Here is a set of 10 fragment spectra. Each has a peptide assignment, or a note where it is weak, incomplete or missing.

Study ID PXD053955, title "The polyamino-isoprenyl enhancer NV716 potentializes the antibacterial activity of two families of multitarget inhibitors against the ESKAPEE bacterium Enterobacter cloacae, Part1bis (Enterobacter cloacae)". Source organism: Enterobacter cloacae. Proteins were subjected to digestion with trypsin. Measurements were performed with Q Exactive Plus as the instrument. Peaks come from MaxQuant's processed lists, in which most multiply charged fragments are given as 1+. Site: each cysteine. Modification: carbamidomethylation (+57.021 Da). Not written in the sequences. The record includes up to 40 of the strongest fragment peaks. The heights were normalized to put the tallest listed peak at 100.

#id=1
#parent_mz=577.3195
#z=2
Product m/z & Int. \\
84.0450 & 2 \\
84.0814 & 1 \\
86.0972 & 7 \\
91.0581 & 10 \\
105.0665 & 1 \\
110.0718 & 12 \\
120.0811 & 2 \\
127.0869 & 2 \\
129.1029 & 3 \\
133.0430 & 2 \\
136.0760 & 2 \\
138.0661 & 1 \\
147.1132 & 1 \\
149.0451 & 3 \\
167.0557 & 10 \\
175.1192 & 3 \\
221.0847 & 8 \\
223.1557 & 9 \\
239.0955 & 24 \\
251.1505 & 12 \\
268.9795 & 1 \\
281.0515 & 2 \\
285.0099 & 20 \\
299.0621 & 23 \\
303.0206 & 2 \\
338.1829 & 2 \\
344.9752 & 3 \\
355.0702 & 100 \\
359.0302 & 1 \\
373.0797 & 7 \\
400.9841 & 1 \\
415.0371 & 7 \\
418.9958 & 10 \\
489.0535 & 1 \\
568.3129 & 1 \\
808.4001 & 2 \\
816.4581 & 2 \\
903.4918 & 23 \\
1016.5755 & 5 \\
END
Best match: HLSTEIVQAR [probable, 90%]
Share of listed intensity explained: 23%
Species: Enterobacter cloacae
Ions assigned:
84.0450 → imm(E-H2O)
86.0972 → imm(L/I)
110.0718 → imm(H)
175.1192 → y1+
223.1557 → a2+
251.1505 → b2+
338.1829 → b3+
568.3129 → prec-H2O++
816.4581 → y7+
903.4918 → y8+
1016.5755 → y9+

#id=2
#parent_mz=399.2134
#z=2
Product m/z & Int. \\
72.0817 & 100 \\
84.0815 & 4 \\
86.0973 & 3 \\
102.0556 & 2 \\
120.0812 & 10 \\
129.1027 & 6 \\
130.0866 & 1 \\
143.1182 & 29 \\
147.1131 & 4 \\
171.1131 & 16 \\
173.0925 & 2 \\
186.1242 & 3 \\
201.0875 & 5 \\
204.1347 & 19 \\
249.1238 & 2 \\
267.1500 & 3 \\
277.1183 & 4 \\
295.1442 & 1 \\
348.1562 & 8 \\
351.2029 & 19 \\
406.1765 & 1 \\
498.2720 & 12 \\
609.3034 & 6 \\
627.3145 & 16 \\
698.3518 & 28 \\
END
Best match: VAEFFGK [confident, 99%]
Share of listed intensity explained: 98%
Ions assigned:
72.0817 → imm(V)
84.0815 → imm(K-NH3)
102.0556 → imm(E)
120.0812 → imm(F)
129.1027 → y1-H2O+
130.0866 → y1-NH3+
143.1182 → a2+
147.1131 → y1+
171.1131 → b2+
173.0925 → internal AE-CO
186.1242 → y2-H2O+
201.0875 → internal AE
204.1347 → y2+
249.1238 → internal EF-CO
267.1500 → internal FF-CO
277.1183 → internal EF
295.1442 → internal FF
348.1562 → internal AEF
351.2029 → y3+
498.2720 → y4+
609.3034 → y5-H2O+
627.3145 → y5+
698.3518 → y6+

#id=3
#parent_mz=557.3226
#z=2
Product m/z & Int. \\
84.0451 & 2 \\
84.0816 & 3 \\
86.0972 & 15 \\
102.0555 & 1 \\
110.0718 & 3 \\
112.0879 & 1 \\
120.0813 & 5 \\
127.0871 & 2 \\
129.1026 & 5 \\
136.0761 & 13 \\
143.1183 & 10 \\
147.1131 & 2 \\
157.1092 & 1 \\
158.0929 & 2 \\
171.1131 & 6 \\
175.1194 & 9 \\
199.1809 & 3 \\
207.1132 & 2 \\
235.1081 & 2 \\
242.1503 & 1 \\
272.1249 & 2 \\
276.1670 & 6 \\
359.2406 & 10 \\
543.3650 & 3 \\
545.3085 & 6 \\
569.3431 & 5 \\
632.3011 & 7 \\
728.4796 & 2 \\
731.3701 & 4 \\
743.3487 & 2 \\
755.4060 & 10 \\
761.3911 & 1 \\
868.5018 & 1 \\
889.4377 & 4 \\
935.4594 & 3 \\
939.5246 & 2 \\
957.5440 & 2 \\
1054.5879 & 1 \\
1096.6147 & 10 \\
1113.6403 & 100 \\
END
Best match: RALIDADLAR [confident, 99%]
Share of listed intensity explained: 63%
Species: Enterobacter cloacae
Ions assigned:
86.0972 → imm(L/I)
112.0879 → imm(R-NH3)
157.1092 → y1-H2O+
158.0929 → y1-NH3+
175.1194 → y1+
276.1670 → b5-H2O++
359.2406 → y3+
545.3085 → y5+
569.3431 → b5+
755.4060 → b7+
868.5018 → b8+
939.5246 → b9+
957.5440 → y9+
1113.6403 → prec+

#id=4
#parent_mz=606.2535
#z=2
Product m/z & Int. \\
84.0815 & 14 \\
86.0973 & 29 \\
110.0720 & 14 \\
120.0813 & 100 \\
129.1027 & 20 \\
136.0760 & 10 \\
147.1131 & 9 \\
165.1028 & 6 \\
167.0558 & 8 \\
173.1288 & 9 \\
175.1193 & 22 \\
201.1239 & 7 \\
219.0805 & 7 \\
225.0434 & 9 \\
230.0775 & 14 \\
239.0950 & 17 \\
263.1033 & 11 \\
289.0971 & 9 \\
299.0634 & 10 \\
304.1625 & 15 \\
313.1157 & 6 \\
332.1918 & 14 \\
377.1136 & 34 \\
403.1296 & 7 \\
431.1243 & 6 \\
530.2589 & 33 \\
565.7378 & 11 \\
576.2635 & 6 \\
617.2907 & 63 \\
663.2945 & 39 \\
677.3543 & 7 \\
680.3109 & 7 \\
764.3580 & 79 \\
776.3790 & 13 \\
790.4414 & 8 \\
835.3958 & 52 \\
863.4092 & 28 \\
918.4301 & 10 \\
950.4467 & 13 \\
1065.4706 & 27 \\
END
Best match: DNM(ox)AFSPEER [confident, 99%]
Share of listed intensity explained: 55%
Species: Enterobacter cloacae
Ions assigned:
120.0813 → imm(F)
175.1193 → y1+
219.0805 → internal M(ox)A
230.0775 → b2+
304.1625 → y2+
313.1157 → b3-CH4SO+
377.1136 → b3+
431.1243 → b4-NH3+
530.2589 → y4+
617.2907 → y5+
764.3580 → y6+
835.3958 → y7+
918.4301 → y8-CH4SO+

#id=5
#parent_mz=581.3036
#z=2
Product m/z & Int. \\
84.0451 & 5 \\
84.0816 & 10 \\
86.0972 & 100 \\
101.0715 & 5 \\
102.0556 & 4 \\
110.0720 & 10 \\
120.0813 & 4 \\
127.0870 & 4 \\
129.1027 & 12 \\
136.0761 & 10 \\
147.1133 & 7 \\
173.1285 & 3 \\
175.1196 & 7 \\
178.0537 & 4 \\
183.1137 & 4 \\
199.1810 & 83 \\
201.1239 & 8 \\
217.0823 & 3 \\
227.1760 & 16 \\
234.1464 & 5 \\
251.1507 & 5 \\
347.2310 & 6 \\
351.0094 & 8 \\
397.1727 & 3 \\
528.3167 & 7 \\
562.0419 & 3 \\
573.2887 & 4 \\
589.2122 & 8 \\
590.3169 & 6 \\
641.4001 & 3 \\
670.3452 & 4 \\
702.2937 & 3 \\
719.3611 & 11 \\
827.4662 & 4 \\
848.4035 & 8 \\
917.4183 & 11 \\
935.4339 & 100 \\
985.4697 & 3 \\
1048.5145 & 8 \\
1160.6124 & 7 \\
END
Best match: LISEENELSK [confident, 99%]
Share of listed intensity explained: 80%
Ions assigned:
84.0451 → imm(E-H2O)
84.0816 → imm(K-NH3)
86.0972 → imm(L/I)
102.0556 → imm(E)
129.1027 → y1-H2O+
147.1133 → y1+
173.1285 → internal IS-CO
183.1137 → internal IS-H2O
199.1810 → a2+
201.1239 → internal IS
217.0823 → internal SE
227.1760 → b2+
234.1464 → y2+
347.2310 → y3+
573.2887 → y5-NH3+
590.3169 → y5+
719.3611 → y6+
848.4035 → y7+
917.4183 → y8-H2O+
935.4339 → y8+
1048.5145 → y9+

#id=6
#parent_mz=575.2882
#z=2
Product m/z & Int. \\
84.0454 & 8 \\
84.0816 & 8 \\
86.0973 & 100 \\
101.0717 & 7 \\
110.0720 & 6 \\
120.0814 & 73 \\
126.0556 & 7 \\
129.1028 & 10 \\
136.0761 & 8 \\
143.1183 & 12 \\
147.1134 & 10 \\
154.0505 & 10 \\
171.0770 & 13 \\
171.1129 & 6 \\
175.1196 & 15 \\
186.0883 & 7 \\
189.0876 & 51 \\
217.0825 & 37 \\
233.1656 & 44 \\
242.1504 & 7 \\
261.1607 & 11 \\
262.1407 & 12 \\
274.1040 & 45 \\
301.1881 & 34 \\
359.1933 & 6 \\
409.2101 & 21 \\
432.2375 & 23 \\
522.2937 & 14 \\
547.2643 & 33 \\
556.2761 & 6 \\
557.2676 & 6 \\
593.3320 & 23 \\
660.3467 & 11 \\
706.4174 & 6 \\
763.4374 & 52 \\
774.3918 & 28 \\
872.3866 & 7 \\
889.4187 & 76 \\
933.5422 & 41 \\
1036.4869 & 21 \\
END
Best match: LFDNIDAWR [confident, 99%]
Share of listed intensity explained: 48%
Ions assigned:
86.0973 → imm(L/I)
120.0814 → imm(F)
175.1196 → y1+
233.1656 → a2+
261.1607 → b2+
432.2375 → y3+
547.2643 → y4+
660.3467 → y5+
774.3918 → y6+
872.3866 → y7-NH3+
889.4187 → y7+
1036.4869 → y8+

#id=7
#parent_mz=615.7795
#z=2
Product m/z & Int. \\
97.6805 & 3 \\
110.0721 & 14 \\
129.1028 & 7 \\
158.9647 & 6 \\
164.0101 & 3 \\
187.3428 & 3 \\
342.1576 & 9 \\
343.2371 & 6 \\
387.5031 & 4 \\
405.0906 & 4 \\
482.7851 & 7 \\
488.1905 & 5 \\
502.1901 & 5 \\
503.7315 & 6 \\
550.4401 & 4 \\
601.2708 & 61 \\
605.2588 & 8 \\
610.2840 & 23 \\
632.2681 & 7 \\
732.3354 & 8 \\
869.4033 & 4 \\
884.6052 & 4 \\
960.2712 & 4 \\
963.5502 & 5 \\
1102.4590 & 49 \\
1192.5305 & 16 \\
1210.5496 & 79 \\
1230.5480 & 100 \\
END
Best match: KQDM(ox)FM(ox)DGVK [possible, 60%] or anything else [possible, 40%]
Ions assigned:
129.1028 → y1-H2O+
502.1901 → b4-NH3+
1102.4590 → y9+
1230.5480 → prec+

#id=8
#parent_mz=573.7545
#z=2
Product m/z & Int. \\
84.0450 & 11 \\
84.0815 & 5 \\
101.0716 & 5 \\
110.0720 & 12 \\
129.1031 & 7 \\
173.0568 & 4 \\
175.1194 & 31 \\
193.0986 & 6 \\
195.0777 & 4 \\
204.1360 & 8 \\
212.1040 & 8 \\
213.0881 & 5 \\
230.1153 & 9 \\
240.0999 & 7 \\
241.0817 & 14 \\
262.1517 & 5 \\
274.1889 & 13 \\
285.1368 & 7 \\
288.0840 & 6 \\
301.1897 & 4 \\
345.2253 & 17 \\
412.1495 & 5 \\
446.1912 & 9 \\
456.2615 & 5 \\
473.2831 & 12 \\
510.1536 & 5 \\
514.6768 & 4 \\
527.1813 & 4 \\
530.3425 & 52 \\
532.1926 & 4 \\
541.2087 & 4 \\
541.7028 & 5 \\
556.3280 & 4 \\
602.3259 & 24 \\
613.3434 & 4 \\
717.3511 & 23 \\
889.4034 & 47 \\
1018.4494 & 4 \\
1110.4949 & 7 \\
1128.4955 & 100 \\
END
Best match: QEGDDEQAVR [confident, 99%]
Share of listed intensity explained: 47%
Ions assigned:
84.0450 → imm(E-H2O)
101.0716 → a1+
173.0568 → internal GD
175.1194 → y1+
230.1153 → a2+
240.0999 → b2-H2O+
241.0817 → b2-NH3+
274.1889 → y2+
288.0840 → internal GDD
345.2253 → y3+
412.1495 → b4-H2O+
456.2615 → y4-NH3+
473.2831 → y4+
527.1813 → b5-H2O+
602.3259 → y5+
717.3511 → y6+
889.4034 → y8+
1018.4494 → y9+

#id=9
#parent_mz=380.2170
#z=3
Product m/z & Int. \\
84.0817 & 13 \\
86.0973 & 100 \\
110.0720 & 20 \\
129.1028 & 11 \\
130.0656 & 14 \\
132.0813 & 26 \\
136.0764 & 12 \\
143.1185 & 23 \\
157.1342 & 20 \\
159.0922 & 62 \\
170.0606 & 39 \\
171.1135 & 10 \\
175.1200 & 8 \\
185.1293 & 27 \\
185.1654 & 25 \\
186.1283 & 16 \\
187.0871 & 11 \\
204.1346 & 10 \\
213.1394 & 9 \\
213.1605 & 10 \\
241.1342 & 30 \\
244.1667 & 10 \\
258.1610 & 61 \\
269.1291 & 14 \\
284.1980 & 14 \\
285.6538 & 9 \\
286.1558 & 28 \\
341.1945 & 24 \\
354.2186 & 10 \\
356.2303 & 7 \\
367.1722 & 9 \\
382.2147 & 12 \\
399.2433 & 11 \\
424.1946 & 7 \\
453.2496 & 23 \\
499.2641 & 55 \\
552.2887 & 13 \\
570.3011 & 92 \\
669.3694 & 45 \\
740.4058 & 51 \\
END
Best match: WVIAVAGTHGK [confident, 99%]
Share of listed intensity explained: 75%
Species: Enterobacter cloacae
Ions assigned:
84.0817 → imm(K-NH3)
86.0973 → imm(L/I)
110.0720 → imm(H)
129.1028 → y1-H2O+
143.1185 → internal AV-CO
157.1342 → internal IA-CO
159.0922 → imm(W)
171.1135 → internal AV
185.1293 → internal IA
185.1654 → internal VI-CO
204.1346 → y2+
213.1605 → internal VI
258.1610 → a2+
284.1980 → internal VIA
285.6538 → y6++
286.1558 → b2+
341.1945 → y3+
367.1722 → internal AGTH
399.2433 → b3+
499.2641 → y5+
552.2887 → y6-H2O+
570.3011 → y6+
669.3694 → y7+
740.4058 → y8+

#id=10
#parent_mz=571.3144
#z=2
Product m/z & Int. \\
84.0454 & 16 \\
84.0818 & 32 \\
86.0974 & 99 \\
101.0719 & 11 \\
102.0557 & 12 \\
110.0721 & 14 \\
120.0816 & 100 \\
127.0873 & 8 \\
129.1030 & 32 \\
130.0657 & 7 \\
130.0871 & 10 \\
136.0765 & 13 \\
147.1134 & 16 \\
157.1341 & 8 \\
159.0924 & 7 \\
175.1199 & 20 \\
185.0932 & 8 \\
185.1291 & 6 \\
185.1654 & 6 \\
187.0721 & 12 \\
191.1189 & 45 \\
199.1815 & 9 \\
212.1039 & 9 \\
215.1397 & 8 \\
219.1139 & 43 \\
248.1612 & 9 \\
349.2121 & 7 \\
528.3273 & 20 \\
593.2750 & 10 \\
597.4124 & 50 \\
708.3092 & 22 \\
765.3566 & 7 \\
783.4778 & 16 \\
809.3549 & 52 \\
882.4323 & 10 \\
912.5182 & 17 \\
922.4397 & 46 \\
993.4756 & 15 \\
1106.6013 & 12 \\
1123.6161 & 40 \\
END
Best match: QTEGEPVILR [probable, 90%]
Share of listed intensity explained: 28%
Ions assigned:
84.0454 → imm(E-H2O)
86.0974 → imm(L/I)
101.0719 → a1+
102.0557 → imm(E)
175.1199 → y1+
212.1039 → b2-H2O+
597.4124 → y5+
783.4778 → y7+
912.5182 → y8+